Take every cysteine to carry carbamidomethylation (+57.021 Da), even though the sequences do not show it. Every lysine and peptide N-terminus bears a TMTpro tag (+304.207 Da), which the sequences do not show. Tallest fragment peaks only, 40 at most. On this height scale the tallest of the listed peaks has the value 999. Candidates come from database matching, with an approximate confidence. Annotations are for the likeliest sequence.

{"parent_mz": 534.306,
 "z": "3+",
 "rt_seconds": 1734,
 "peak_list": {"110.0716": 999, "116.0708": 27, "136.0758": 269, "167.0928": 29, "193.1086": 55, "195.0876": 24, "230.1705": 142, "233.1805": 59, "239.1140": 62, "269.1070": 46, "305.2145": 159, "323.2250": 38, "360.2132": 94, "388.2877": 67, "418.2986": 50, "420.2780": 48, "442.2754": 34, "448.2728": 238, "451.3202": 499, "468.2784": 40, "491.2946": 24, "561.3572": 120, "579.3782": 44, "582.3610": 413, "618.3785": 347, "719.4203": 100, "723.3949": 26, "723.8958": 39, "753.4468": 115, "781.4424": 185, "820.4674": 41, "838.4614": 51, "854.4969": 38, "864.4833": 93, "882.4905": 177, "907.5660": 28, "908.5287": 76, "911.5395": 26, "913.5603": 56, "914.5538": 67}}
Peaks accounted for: y1 (451.3202), y2 (582.3610), y3 (719.4203), y3^2+ (360.2132), y4 (820.4674), b1 (448.2728), b2 (561.3572), b3 (618.3785), b4 (781.4424), b5 (882.4905), b5-H2O (864.4833), a1 (420.2780), a4 (753.4468), a5 (854.4969), internal TH (239.1140), internal HM (269.1070), imm(H) (110.0716), imm(Y) (136.0758), whole tag (305.2145)
Putative IDs:
#1 E[+14.0157]IGYTHMK | 90%
Modified residues: methylation on E1; Formula: C60[13C]14H119N13[15N]4O19S; Explained intensity: 80%; Cleavages seen: 7 of 7; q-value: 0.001; Species: Homo sapiens; Residues the ladder does not order: none

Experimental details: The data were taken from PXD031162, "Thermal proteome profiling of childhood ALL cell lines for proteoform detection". Organism(s): Homo sapiens. Sample conditions: material: cells; health: childhood B cell precursor acute lymphoblastic leukemia; extract: soluble protein after heat treatment; fraction: 56. Protease for the digest: trypsin. Fragmentation by HCD; spectra measured on Q Exactive HF.